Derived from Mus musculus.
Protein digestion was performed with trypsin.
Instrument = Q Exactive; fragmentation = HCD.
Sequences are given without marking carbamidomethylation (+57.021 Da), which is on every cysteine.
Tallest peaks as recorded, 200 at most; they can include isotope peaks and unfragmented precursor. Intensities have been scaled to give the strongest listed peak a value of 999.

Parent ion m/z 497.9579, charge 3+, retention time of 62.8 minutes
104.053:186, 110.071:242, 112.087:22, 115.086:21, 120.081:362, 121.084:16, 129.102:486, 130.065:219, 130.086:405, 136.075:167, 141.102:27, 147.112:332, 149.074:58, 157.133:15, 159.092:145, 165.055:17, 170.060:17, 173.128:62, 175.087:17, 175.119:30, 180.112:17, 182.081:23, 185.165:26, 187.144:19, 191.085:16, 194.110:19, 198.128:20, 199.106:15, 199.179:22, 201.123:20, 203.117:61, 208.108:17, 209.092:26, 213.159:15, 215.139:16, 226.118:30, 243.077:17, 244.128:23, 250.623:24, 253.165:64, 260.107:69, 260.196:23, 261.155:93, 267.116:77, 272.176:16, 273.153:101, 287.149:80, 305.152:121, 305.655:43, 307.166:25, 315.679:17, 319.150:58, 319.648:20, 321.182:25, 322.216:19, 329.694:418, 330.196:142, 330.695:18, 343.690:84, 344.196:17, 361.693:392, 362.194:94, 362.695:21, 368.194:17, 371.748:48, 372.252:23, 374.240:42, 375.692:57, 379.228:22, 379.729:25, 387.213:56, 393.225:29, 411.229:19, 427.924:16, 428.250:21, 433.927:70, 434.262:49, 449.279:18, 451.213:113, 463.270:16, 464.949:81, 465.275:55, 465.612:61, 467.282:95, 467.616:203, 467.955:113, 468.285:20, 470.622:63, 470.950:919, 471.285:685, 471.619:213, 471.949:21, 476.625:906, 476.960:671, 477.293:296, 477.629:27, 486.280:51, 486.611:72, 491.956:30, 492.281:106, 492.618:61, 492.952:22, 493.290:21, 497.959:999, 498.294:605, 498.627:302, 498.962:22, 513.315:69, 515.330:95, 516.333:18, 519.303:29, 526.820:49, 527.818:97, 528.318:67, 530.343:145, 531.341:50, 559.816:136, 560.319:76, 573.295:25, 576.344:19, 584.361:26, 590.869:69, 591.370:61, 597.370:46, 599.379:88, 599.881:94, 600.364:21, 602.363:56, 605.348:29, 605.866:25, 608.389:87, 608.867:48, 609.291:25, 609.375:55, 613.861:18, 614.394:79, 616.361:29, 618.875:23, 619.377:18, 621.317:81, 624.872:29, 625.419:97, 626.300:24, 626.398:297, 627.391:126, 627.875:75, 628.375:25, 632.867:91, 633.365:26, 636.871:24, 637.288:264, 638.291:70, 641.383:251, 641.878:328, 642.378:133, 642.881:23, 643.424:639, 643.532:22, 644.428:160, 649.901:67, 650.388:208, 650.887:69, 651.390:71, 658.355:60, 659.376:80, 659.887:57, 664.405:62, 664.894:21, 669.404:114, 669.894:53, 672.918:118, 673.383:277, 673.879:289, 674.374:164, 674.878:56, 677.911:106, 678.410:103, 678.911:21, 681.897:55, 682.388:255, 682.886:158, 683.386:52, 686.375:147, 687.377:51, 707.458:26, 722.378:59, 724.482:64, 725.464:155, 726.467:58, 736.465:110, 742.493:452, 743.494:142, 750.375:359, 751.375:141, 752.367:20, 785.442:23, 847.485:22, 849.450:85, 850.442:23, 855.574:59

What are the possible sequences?
* M(ox)FRWLVLRINK (0.99)

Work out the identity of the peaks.
147.112 y1, 261.155 y2, 374.240 y3, 530.343 y4, 643.424 y5, 322.216 y5(2+), 742.493 y6, 371.748 y6(2+), 855.574 y7, 599.379 y9(2+), 672.918 y10(2+), 451.213 b3, 637.288 b4, 319.150 b4(2+), 750.375 b5, 375.692 b5(2+), 849.450 b6, 559.816 b8(2+), 616.361 b9(2+), 673.383 b10(2+), 129.102 y1-H2O, 130.086 y1-NH3, 244.128 y2-NH3, 513.315 y4-NH3, 626.398 y5-NH3, 725.464 y6-NH3, 590.869 y9-NH3(2+), 664.405 y10-NH3(2+), 387.213 b3-CH4SO, 573.295 b4-CH4SO, 686.375 b5-CH4SO, 785.442 b6-CH4SO, 267.116 a2, 722.378 a5, 476.625 p-CH4SO(3+), 491.956 p-H2O(3+), 492.281 p-NH3(3+), 497.959 p(3+), 104.053 imm(M), 112.087 imm(R-NH3), 120.081 imm(F), 159.092 imm(W), 121.084 imm(F) M+1, 319.648 b4(2+) M+1, 372.252 y6(2+) M+1, 476.960 p-CH4SO(3+) M+1, 477.293 p-CH4SO(3+) M+2, 477.629 p-CH4SO(3+) M+3, 492.618 p-NH3(3+) M+1, 492.952 p-NH3(3+) M+2, 493.290 p-NH3(3+) M+3, 498.294 p(3+) M+1, 498.627 p(3+) M+2, 498.962 p(3+) M+3, 531.341 y4 M+1, 560.319 b8(2+) M+1, 591.370 y9-NH3(2+) M+1, 599.881 y9(2+) M+1, 638.291 b4 M+1, 644.428 y5 M+1, 673.879 b10(2+) M+1, 687.377 b5-CH4SO M+1, 726.467 y6-NH3 M+1, 743.494 y6 M+1, 751.375 b5 M+1

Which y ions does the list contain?
y1, y2, y3, y4, y5, y6, y7, y9 and y10.

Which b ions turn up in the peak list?
b3, b4, b5, b6, b8, b9 and b10.